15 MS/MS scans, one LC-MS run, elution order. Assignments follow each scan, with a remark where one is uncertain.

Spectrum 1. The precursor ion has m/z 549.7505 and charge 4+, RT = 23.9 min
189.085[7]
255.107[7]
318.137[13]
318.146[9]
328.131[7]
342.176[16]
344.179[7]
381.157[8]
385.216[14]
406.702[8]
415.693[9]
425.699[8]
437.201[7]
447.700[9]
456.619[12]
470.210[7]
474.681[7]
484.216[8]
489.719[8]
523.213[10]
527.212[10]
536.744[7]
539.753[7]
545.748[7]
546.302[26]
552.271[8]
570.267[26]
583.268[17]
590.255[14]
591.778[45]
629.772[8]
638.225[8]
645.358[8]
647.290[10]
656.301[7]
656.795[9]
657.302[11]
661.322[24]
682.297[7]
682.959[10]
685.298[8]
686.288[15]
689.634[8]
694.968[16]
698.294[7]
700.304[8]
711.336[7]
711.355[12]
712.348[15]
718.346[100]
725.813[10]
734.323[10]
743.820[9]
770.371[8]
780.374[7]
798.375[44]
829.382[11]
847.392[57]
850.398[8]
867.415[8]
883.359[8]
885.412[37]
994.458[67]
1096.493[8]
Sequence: IDRYYSSESTFEGDNERK (very high)
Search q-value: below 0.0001; Order taken from the database: D2-R3, S9-T10, N15-K18
Ions assigned:
m/z 546.302: y4
m/z 661.322: y5
m/z 718.346: y6
m/z 847.392: y7
m/z 994.458: y8
m/z 591.778: y10^2
m/z 656.301: y11^2
m/z 694.968: y17^3
m/z 385.216: b3
m/z 711.355: b5
m/z 798.375: b6
m/z 885.412: b7
m/z 829.382: y7-H2O
m/z 415.693: y7-NH3^2
m/z 539.753: y9-NH3^2
m/z 583.268: y10-NH3^2
m/z 647.290: y11-H2O^2
m/z 734.323: y13-H2O^2
m/z 780.374: b6-H2O
m/z 867.415: b7-H2O
m/z 570.267: RYYS internal

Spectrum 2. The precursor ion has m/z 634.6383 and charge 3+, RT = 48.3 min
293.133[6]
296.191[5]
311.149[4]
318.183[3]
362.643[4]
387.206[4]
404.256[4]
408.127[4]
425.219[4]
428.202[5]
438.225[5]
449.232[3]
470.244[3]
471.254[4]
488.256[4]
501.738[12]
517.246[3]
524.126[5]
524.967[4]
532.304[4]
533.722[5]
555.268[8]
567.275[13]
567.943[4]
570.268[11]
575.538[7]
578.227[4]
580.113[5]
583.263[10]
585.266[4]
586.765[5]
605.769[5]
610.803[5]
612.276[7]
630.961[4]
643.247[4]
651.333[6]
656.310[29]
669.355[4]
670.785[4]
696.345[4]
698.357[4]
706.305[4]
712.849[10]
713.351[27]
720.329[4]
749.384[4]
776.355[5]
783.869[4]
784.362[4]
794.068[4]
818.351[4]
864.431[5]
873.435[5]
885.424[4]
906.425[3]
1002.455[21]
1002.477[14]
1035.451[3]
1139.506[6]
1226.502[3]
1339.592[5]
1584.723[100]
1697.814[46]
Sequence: GFIC(cam)LTAHPAGC(cam)EQNVK (high)
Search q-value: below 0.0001; Order taken from the database: G1-F2, T6-A7, P9-K17
Ions assigned:
m/z 1002.477: y9
m/z 501.738: y9^2
m/z 1139.506: y10
m/z 570.268: y10^2
m/z 656.310: y12^2
m/z 712.849: y13^2
m/z 1584.723: y14
m/z 1697.814: y15
m/z 318.183: b3
m/z 471.254: y4-NH3
m/z 783.869: y14-H2O^2
m/z 784.362: y14-NH3^2
m/z 387.206: IC(cam)L internal
m/z 488.256: IC(cam)LT internal
m/z 643.247: PAGC(cam)EQ internal

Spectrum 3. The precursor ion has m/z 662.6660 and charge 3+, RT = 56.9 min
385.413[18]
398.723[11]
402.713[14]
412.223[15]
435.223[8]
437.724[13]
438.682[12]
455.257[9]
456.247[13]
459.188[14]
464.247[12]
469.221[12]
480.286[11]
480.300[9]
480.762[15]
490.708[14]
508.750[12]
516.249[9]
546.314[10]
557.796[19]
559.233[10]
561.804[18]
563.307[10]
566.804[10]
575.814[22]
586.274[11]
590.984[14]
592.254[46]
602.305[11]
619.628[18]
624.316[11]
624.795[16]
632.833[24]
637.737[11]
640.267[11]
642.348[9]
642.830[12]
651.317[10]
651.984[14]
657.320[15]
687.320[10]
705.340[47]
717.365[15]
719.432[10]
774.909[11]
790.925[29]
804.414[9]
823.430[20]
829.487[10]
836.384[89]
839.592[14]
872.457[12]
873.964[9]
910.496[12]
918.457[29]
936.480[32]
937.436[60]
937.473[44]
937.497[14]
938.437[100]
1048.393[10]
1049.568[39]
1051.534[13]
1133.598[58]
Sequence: KSTFVSATNITMLNDSEK (high)
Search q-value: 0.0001; Order taken from the database: K1-F4, V5-N9, N14-K18
Ions assigned:
m/z 592.254: y5
m/z 705.340: y6
m/z 836.384: y7
m/z 937.436: y8
m/z 469.221: y8^2
m/z 464.247: b4
m/z 936.480: b9
m/z 1049.568: b10
m/z 575.814: b11^2
m/z 687.320: y6-H2O
m/z 624.795: y11-NH3^2
m/z 804.414: b8-H2O
m/z 402.713: b8-H2O^2
m/z 918.457: b9-H2O
m/z 1133.598: b11-NH3
m/z 566.804: b11-H2O^2
m/z 435.223: STFV internal

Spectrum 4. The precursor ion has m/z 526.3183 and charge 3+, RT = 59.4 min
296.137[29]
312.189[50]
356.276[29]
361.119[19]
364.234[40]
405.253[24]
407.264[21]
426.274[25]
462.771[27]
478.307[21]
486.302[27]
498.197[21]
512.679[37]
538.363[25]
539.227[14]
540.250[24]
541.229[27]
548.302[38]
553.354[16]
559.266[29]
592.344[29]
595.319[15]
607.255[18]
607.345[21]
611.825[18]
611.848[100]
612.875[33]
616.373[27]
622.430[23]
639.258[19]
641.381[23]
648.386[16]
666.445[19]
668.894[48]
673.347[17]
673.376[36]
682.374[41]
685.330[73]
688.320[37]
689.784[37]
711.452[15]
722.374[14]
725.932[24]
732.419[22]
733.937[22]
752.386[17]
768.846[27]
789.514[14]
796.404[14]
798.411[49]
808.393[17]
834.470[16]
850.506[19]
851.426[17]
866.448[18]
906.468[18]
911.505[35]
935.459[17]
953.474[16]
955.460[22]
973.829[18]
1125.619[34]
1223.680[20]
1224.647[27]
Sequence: IKIPTLILHGTQDK (high)
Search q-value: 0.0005; Order taken from the database: K2-I3, T5-L6, H9-K14
Ions assigned:
m/z 685.330: y6
m/z 798.411: y7
m/z 911.505: y8
m/z 1125.619: y10
m/z 611.848: y11^2
m/z 732.419: y13^2
m/z 666.445: b6

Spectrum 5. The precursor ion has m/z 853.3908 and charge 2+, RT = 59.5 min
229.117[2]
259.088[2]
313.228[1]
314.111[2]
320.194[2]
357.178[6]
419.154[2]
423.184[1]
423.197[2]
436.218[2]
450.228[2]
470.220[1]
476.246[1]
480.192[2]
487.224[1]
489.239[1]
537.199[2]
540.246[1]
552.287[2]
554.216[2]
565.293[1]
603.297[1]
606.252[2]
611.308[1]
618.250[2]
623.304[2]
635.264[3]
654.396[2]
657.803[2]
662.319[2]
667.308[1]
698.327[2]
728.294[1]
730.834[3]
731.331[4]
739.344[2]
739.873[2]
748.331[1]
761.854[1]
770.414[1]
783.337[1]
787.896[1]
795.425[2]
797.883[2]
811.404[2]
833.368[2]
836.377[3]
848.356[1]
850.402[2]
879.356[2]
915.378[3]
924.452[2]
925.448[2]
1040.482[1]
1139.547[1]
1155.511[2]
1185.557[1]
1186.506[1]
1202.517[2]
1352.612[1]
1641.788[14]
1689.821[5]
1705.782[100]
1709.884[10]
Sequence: IDQFYDMIEKEM(ox)K (high)
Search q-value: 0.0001; Order taken from the database: I1-D2, F4-Y5, M7-E9, E11-K13
Ions assigned:
m/z 423.197: y3
m/z 924.452: y7
m/z 739.344: y11^2
m/z 229.117: b2
m/z 357.178: b3
m/z 667.308: b5
m/z 1155.511: b9
m/z 662.319: y5-H2O
m/z 730.834: y11-NH3^2
m/z 487.224: b4-NH3
m/z 1705.782: precursor
m/z 731.331: y11-NH3^2+i
m/z 925.448: y7+i

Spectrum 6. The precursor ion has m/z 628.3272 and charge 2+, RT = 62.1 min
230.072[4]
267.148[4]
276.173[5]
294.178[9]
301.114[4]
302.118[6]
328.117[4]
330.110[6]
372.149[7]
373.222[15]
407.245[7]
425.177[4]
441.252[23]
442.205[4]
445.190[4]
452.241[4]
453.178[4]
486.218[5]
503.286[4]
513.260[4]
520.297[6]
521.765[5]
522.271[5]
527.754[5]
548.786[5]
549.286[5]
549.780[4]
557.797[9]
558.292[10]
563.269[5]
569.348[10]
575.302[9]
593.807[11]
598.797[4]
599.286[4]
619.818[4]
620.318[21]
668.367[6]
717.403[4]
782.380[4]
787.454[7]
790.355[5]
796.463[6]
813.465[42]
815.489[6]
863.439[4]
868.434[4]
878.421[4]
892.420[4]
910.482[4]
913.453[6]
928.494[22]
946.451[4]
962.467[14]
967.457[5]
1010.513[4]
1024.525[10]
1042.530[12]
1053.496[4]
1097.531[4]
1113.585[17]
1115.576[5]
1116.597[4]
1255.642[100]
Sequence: AAANDPFKFFK (very high)
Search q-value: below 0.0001; Order taken from the database: P6-F7, F10-K11
Ions assigned:
m/z 294.178: y2
m/z 441.252: y3
m/z 569.348: y4
m/z 813.465: y6
m/z 928.494: y7
m/z 1042.530: y8
m/z 521.765: y8^2
m/z 1113.585: y9
m/z 962.467: b9
m/z 910.482: y7-H2O
m/z 1024.525: y8-H2O
m/z 513.260: y8-NH3^2
m/z 548.786: y9-NH3^2
m/z 425.177: b5-H2O
m/z 619.818: precursor-NH3^2
m/z 1255.642: precursor
m/z 301.114: AND internal
m/z 372.149: AAND internal
m/z 373.222: PFK internal
m/z 522.271: y8^2+i
m/z 549.286: y9-NH3^2+i

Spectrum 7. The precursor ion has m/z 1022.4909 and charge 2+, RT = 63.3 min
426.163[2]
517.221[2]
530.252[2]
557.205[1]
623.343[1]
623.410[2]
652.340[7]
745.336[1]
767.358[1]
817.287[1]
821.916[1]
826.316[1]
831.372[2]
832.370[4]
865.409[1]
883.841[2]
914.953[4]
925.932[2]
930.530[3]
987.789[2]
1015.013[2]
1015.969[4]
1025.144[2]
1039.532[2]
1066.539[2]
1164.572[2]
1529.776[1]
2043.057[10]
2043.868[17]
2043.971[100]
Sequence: SEWNGKEFSVIDTGGYVR (low)
Ions assigned:
m/z 652.340: y6
m/z 767.358: y7
m/z 1066.539: y10
m/z 831.372: b7
m/z 557.205: b5-NH3
m/z 2043.971: precursor

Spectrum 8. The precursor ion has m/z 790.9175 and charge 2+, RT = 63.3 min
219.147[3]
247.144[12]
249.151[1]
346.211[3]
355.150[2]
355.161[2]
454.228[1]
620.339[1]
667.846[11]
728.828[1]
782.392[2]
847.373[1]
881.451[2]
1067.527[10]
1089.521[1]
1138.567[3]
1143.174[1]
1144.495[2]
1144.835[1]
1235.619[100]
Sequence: VFVPAGEVYTEEIK (high)
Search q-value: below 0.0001; Order taken from the database: V1-F2, G6-V8, Y9-K14
Ions assigned:
m/z 782.392: y6
m/z 1067.527: y9
m/z 1138.567: y10
m/z 1235.619: y11
m/z 667.846: y12^2
m/z 247.144: b2
m/z 346.211: b3
m/z 219.147: a2
m/z 355.161: PAGE internal
m/z 454.228: PAGEV internal

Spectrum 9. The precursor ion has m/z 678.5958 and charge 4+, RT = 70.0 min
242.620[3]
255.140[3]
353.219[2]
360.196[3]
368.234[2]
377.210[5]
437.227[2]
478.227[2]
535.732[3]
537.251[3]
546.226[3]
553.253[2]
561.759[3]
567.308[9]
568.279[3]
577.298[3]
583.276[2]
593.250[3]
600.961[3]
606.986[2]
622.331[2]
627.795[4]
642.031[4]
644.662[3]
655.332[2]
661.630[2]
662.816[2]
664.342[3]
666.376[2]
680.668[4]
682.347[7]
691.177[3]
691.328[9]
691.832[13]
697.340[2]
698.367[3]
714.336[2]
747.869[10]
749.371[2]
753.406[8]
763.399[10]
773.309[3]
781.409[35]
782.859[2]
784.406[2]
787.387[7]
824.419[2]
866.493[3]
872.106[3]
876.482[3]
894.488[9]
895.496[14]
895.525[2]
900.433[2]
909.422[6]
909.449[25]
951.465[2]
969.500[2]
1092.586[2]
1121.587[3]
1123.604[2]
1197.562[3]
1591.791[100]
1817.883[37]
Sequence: (pyro)-QKLVDDVIPEPLGGAHYDRETTFK (moderate) or (pyro)-QKLVDDVIPEPLGGAHYRDETTFK (very low)
The order of two neighbouring residues is in doubt.
Ions assigned, taking the likeliest candidate:
m/z 662.816: y11^2
m/z 691.328: y12^2
m/z 747.869: y13^2
m/z 1591.791: y14
m/z 1817.883: y16
m/z 909.449: y16^2
m/z 353.219: b3
m/z 567.308: b5
m/z 682.347: b6
m/z 781.409: b7
m/z 894.488: b8
m/z 787.387: y14-H2O^2
m/z 900.433: y16-H2O^2
m/z 664.342: b6-H2O
m/z 763.399: b7-H2O
m/z 876.482: b8-H2O
m/z 866.493: a8
m/z 691.832: y12^2+i

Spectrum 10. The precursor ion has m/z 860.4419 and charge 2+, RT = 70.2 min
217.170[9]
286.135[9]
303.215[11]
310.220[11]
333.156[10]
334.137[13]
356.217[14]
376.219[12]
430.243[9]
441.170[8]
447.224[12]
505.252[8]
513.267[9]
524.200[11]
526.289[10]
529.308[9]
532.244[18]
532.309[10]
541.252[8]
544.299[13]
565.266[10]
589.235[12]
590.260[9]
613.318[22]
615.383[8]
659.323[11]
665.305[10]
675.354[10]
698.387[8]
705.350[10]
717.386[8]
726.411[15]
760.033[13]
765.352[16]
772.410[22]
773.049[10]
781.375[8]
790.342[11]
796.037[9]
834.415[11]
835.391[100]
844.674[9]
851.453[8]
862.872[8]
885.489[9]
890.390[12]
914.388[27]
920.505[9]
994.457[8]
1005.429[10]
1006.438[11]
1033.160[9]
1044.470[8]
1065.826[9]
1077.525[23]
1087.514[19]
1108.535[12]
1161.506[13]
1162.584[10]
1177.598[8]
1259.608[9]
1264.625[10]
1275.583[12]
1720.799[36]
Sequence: ELITSVEIPDNNFTK (high)
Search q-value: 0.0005; Order taken from the database: E1-I3, T4-S5, P9-K15
Ions assigned:
m/z 835.391: y7
m/z 1077.525: y9
m/z 356.217: b3
m/z 544.299: b5
m/z 772.410: b7
m/z 885.489: b8
m/z 526.289: b5-H2O
m/z 851.453: precursor-H2O^2
m/z 441.170: PDNN internal

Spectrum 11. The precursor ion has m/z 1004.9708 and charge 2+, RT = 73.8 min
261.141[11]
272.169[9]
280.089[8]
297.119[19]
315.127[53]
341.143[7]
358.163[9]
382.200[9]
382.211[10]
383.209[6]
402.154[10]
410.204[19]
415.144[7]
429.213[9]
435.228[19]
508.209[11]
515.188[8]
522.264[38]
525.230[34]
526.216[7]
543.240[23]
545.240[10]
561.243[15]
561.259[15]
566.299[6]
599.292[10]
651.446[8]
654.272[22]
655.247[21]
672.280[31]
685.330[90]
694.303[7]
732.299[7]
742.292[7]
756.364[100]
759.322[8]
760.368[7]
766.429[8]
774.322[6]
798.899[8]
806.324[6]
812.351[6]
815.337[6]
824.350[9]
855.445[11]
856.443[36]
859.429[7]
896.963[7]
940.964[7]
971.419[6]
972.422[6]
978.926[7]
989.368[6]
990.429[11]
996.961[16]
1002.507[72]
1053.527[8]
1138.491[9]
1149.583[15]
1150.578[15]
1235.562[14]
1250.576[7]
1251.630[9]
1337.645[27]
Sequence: EGQIDESTFFVAYSYPR (very high)
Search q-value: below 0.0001; Order taken from the database: E1-Q3, I4-D5, P16-R17
Ions assigned:
m/z 272.169: y2
m/z 435.228: y3
m/z 522.264: y4
m/z 685.330: y5
m/z 756.364: y6
m/z 855.445: y7
m/z 1002.507: y8
m/z 1149.583: y9
m/z 1337.645: y11
m/z 315.127: b3
m/z 543.240: b5
m/z 672.280: b6
m/z 759.322: b7
m/z 297.119: b3-H2O
m/z 410.204: b4-H2O
m/z 525.230: b5-H2O
m/z 526.216: b5-NH3
m/z 654.272: b6-H2O
m/z 655.247: b6-NH3
m/z 742.292: b7-NH3
m/z 1235.562: b11-H2O
m/z 1150.578: y9+i

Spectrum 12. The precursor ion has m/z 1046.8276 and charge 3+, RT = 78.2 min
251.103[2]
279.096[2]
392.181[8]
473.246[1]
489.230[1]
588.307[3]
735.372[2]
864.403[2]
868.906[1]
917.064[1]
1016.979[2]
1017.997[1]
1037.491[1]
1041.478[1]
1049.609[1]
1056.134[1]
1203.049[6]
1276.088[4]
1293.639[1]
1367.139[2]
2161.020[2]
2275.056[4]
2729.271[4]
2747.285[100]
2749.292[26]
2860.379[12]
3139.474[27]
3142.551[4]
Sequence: DYIPVFENETNDAGSADFVTGLLQEHEK (high)
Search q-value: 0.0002; Order taken from the database: D1-Y2, E9-K28
Ions assigned:
m/z 2161.020: y20
m/z 2275.056: y21
m/z 1276.088: y23^2
m/z 2747.285: y25
m/z 2860.379: y26
m/z 279.096: b2
m/z 392.181: b3
m/z 489.230: b4
m/z 588.307: b5
m/z 735.372: b6
m/z 864.403: b7
m/z 2729.271: y25-H2O
m/z 251.103: a2

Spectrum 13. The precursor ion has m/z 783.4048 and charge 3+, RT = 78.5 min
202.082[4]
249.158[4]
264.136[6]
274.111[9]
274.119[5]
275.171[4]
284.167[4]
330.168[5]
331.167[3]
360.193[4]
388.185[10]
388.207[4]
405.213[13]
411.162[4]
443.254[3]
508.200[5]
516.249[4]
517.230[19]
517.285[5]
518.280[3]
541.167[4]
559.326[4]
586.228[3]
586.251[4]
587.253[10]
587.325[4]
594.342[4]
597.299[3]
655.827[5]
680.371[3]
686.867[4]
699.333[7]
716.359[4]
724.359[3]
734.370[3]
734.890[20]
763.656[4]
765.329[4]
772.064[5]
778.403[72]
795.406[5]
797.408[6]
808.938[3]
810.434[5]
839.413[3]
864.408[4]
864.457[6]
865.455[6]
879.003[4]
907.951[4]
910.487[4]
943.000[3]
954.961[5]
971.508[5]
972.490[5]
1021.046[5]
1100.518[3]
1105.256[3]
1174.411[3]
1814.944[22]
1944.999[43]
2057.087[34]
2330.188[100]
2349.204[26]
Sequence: QYIESIFPFSNVKPEFFQK (high)
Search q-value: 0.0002; Order taken from the database: Q1-Y2, F7-K13, P14-F17, Q18-K19
Ions assigned:
m/z 275.171: y2
m/z 795.406: y6
m/z 864.457: y14^2
m/z 1814.944: y15
m/z 972.490: y16^2
m/z 2057.087: y17
m/z 405.213: b3
m/z 734.370: b6
m/z 274.119: b2-H2O
m/z 388.185: b3-NH3
m/z 516.249: b4-H2O
m/z 517.230: b4-NH3
m/z 716.359: b6-H2O
m/z 864.408: b7-NH3
m/z 264.136: a2
m/z 330.168: IES internal

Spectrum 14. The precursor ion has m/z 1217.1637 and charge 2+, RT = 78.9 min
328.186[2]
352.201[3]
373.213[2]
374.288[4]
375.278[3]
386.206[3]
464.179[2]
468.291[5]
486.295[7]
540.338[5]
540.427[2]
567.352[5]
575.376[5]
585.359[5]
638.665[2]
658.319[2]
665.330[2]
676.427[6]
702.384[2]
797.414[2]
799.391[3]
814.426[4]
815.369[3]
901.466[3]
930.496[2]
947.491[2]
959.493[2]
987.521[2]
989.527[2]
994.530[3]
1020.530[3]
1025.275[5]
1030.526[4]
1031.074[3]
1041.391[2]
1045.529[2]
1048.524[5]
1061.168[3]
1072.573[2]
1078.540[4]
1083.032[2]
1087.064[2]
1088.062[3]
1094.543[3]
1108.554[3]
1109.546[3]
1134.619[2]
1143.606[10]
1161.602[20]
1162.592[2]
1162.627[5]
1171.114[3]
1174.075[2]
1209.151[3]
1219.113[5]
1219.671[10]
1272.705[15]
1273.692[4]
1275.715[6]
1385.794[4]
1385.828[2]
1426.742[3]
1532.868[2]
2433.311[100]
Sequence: ATVTIVNDSFIPEQEITTTLIK (high)
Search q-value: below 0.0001; Order taken from the database: A1-T4, N7-D8, P12-I16, T18-K22
Ions assigned:
m/z 575.376: y5
m/z 676.427: y6
m/z 1272.705: y11
m/z 1385.794: y12
m/z 1532.868: y13
m/z 1031.074: y18^2
m/z 373.213: b4
m/z 486.295: b5
m/z 585.359: b6
m/z 814.426: b8
m/z 901.466: b9
m/z 1048.524: b10
m/z 1161.602: b11
m/z 1072.573: y19-H2O^2
m/z 468.291: b5-H2O
m/z 567.352: b6-H2O
m/z 797.414: b8-NH3
m/z 1030.526: b10-H2O
m/z 1143.606: b11-H2O
m/z 2433.311: precursor
m/z 464.179: NDSF internal

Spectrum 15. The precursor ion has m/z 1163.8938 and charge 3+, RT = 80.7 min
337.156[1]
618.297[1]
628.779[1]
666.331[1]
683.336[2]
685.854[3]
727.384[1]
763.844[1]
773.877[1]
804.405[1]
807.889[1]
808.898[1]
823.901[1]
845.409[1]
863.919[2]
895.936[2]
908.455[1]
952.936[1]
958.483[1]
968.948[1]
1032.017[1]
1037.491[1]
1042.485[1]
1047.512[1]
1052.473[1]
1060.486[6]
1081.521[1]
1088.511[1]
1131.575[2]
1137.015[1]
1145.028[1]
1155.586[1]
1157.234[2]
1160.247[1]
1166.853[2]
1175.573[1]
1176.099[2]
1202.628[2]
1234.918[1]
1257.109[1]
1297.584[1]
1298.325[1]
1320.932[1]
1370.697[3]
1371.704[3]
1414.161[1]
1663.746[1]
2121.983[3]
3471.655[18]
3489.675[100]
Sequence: NEKPVDPQAYWTNVFDNTPAPFIYDASYVK (high)
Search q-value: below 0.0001; Order taken from the database: N1-D6, P7-Q8, A9-W11, T12-D16, N17-T18, P19-A20, P21-F22, Y24-K30
Ions assigned:
m/z 845.409: y7
m/z 958.483: y8
m/z 1202.628: y10
m/z 1370.697: y12
m/z 685.854: y12^2
m/z 1081.521: y19^2
m/z 683.336: b6
m/z 908.455: b8
m/z 952.936: b16^2
m/z 1060.486: b18^2
m/z 1088.511: y9-NH3
m/z 727.384: y13-H2O^2
m/z 763.844: b13-NH3^2
m/z 1663.746: b29-NH3^2
m/z 3489.675: precursor
m/z 1371.704: y12+i

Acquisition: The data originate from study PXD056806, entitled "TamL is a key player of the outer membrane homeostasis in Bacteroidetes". Source organism: Flavobacterium johnsoniae. The sample: medium: CYE medium. Protein cleavage by trypsin. Analysis was carried out on timsTOF Pro.